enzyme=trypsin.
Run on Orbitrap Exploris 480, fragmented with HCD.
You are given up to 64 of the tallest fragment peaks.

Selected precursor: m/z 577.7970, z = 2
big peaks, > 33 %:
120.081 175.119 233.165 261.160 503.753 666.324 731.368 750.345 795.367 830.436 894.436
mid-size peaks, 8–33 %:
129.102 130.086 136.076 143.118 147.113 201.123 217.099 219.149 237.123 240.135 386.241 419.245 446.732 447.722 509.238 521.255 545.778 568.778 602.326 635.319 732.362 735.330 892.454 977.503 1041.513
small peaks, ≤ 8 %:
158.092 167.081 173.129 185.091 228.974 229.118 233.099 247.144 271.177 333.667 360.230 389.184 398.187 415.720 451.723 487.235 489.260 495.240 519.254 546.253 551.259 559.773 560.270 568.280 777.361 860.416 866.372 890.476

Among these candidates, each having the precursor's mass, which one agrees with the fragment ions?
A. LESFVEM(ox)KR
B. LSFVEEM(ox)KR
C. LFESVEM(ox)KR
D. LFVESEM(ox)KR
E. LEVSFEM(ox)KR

D, LFVESEM(ox)KR.

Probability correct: 99%
Peaks accounted for: 120.081 [Imm-F] | 158.092 [y1-17] | 175.119 [y1] | 201.123 [VE-28 internal] | 219.149 [FV-28 internal] | 229.118 [VE internal] | 233.165 [a2] | 247.144 [FV internal] | 261.160 [b2] | 333.667 [y5(2+)] | 360.230 [b3] | 389.184 [y6-18(2+)] | 398.187 [y6(2+)] | 415.720 [y7-64(2+)] | 447.722 [y7(2+)] | 489.260 [y8-64(2+)] | 521.255 [y8(2+)] | 602.326 [y5-64] | 666.324 [y5] | 731.368 [y6-64] | 777.361 [y6-18] | 795.367 [y6] | 830.436 [y7-64] | 894.436 [y7] | 977.503 [y8-64] | 1041.513 [y8]